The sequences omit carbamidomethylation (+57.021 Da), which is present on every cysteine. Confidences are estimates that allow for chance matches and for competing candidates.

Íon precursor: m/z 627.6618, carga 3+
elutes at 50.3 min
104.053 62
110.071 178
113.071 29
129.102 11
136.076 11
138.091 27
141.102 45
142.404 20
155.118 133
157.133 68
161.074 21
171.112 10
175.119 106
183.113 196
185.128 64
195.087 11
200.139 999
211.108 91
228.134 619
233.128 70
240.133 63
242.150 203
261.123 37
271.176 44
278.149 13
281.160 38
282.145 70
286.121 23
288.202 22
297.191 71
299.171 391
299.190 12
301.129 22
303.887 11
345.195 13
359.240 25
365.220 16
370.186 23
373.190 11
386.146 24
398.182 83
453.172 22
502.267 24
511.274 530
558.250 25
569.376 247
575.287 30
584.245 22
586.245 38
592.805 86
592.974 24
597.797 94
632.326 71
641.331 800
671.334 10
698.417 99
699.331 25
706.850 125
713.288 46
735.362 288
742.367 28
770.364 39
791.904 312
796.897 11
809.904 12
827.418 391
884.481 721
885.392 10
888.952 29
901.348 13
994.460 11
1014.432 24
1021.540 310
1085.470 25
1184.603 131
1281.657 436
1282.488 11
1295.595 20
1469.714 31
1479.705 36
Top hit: NLALGMPYHGEEPLALR, 0.99
Formula: C84H133N23O24S
Precursor error: +1.1 ppm
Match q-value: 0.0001
Source protein: Isoform 2 of Spectrin beta chain, erythrocytic (SPTB, P11277-2)
Position in protein: 2223-2239
Stretches of unproven order: N1-L2, G10-E11, P13-L14
Explained peaks: 175.12 y1; 288.20 y2; 359.24 y3; 569.38 y5; 698.42 y6; 884.48 y8; 1021.54 y9; 511.27 y9 2+; 1184.60 y10; 592.81 y10 2+; 1281.66 y11; 641.33 y11 2+; 706.85 y12 2+; 1469.71 y13; 735.36 y13 2+; 791.90 y14 2+; 827.42 y15 2+; 228.13 b2; 299.17 b3; 502.27 y9-H2O 2+; 632.33 y11-H2O 2+; 211.11 b2-NH3; 281.16 b3-H2O; 282.15 b3-NH3; 200.14 a2; 271.18 a3; 157.13 int. LA-CO; 171.11 int. LG; 185.13 int. LA; 195.09 int. HG; 233.13 int. PY-CO; 242.15 int. ALG; 261.12 int. PY; 286.12 int. GMP; 301.13 int. YH; 373.19 int. ALGM; 398.18 int. PYH; 453.17 int. HGEE; 584.25 int. PYHGE; 713.29 int. PYHGEE; 104.05 Imm-M; 110.07 Imm-H; 136.08 Imm-Y

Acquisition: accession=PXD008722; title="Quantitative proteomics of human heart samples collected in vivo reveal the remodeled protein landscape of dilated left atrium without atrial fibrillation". Source organism: Homo sapiens. Sample conditions: material: right atrium biopsy; clinical group: mitral valve regurgitation; fraction: 10. The protease used was trypsin. Spectra were recorded on Q Exactive using HCD fragmentation.